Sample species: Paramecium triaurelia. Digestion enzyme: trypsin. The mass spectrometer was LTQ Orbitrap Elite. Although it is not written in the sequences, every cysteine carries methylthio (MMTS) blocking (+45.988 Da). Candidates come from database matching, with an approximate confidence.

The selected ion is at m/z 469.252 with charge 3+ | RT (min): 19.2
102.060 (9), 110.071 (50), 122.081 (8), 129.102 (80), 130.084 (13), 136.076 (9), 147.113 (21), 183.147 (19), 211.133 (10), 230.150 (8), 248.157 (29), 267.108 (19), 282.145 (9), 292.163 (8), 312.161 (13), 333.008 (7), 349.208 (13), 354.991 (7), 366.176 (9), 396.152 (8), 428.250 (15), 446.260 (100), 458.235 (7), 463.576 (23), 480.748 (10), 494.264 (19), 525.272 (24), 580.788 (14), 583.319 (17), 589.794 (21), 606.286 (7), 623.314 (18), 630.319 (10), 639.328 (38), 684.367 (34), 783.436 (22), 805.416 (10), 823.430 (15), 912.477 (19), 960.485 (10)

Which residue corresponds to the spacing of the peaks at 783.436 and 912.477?
Peak-to-peak difference 129.041; matches glutamate (E), residue mass 129.043.

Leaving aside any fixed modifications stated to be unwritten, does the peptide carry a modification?
None.

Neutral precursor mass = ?
The expression (m/z − 1.00728) × 3 evaluates to 1404.734 Da.

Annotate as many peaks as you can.
  147.113 y1 +K
  248.157 y2 +T
  349.208 y3 +T
  446.260 y4 +P
  583.319 y5 +H
  292.163 y5^2
  684.367 y6 +T
  783.436 y7 +V
  912.477 y8 +E
  525.272 y9^2 +H
  589.794 y10^2 +E
  639.328 y11^2 +V
  623.314 b5
  312.161 b5^2
  823.430 b7 +VT
  960.485 b8 +H
  480.748 b8^2
  630.319 b11^2 +PTT
  129.102 y1-H2O
  230.150 y2-H2O
  428.250 y4-H2O
  580.788 y10-H2O^2
  606.286 b5-NH3
  805.416 b7-H2O
  463.576 precursor-NH3^3
  267.108 internal EH
  366.176 internal VEH
  396.152 internal EHE
  110.071 imm. H

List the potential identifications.
KVEHEVTHPTTK
How sure: secure
Could also be: -

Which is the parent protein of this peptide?
Uncharacterized protein (POCTA_138.1.T0150358, A0A8S1SXG9, Paramecium octaurelia), residues 390 to 401 (not unique: other genes encoding it, 3).